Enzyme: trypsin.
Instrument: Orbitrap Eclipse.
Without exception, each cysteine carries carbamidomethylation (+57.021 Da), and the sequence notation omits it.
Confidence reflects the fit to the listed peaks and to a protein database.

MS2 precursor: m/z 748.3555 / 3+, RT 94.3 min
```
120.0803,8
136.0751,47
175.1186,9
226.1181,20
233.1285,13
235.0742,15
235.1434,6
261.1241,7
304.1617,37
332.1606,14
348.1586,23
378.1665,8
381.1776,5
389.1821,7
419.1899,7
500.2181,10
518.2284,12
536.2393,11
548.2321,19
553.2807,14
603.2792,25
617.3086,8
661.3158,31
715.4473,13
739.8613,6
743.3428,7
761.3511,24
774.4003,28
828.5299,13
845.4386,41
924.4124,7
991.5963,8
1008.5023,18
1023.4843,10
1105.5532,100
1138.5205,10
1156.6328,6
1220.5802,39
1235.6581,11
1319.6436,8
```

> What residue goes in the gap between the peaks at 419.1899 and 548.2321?
The spacing of 129.0422 matches glutamate (E), whose residue mass is 129.0426.

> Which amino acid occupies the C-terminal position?
Arginine [R].

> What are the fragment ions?
136.0751 imm(Y) | 175.1186 y1 | 226.1181 int PQ | 233.1285 int PY-CO | 235.0742 b2 | 261.1241 int PY | 304.1617 y2 | 332.1606 int PYA | 348.1586 b3 | 378.1665 int YVD | 389.1821 int PQY | 419.1899 y3 | 518.2284 b5-H2O | 536.2393 b5 | 548.2321 y4 | 553.2807 y9^2 | 603.2792 int PQYVD | 661.3158 y5 | 743.3428 b7-H2O | 761.3511 b7 | 774.4003 y6 | 845.4386 y7 | 924.4124 b8 | 1008.5023 y8 | 1023.4843 b9 | 1105.5532 y9 | 1138.5205 b10 | 1220.5802 y10 | 1319.6436 y11

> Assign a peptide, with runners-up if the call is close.
M[+15.9949]SLSTPQYVDPYALLEDER (confidence 99%)

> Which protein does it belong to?
Tubulin alpha-6 chain (KIW84_065747, A0A9D4WHQ0, Pisum sativum), residues 188 to 206.

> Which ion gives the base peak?
The ion at m/z 1105.5532 is y9, corresponding to the last 9 residues (PYALLEDER), charge 1+.

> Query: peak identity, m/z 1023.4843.
The ion b9 accounts for m/z 1023.4843: the first 9 residues (MSLSTPQYV), charge 1+.

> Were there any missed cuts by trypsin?
None were missed.